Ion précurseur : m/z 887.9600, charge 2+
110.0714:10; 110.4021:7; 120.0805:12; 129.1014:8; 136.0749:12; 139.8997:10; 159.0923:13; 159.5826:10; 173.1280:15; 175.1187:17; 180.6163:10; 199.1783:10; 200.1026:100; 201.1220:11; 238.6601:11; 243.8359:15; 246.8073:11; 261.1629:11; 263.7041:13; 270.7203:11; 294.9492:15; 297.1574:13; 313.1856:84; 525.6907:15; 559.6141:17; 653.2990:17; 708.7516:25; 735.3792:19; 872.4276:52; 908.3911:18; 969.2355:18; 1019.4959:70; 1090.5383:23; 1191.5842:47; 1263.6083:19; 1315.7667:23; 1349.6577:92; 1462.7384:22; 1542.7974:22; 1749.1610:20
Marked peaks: 110.0714 imm. H, 120.0805 imm. F, 173.1280 internal IS-CO, 175.1187 y(1), 200.1026 b(2), 201.1220 internal IS, 313.1856 b(3), 735.3792 y(7), 872.4276 y(8), 1019.4959 y(9), 1090.5383 y(10), 1191.5842 y(11), 1349.6577 y(13), 1462.7384 y(14)
Sequence: AQIISATAFHSSMALAR
Assignment confidence: strong, 90%
Close rivals: none
Share of listed intensity explained: 61%
Bonds covered: 9 of 16
Protein match: Transcriptional enhancer factor TEF-3 (TEAD4, Q15561)
Protein positions: 136-152
Species: Homo sapiens

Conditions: organism=Homo sapiens. Precursor fragmentation: HCD.